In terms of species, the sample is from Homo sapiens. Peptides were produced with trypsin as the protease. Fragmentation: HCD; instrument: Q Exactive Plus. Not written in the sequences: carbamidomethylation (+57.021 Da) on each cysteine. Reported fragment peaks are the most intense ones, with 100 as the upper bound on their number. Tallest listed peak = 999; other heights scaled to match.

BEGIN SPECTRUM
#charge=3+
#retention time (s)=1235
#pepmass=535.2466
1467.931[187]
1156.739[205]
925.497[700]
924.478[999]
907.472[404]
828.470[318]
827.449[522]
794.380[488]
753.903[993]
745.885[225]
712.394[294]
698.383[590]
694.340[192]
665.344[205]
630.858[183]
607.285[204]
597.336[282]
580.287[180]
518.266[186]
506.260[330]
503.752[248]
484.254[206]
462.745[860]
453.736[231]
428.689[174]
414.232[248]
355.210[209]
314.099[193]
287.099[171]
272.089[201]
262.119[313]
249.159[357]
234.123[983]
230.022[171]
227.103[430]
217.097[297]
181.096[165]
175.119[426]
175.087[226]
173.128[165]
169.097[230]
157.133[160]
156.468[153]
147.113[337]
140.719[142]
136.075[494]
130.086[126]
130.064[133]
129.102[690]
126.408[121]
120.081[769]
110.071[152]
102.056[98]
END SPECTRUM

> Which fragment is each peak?
147.113	y1 +K
355.210	y3 +AH
484.254	y4 +E
597.336	y5 +L
698.383	y6 +T
924.478	y8 +PE
462.745	y8²⁺
506.260	y9²⁺ +S
607.285	y11²⁺ +DS
262.119	b2 +NF
129.102	y1-H2O
130.086	y1-NH3
453.736	y8-H2O²⁺
234.123	a2
102.056	immonium E
110.071	immonium H
120.081	immonium F

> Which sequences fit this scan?
NFEDSSPETLEAHK, probability 0.99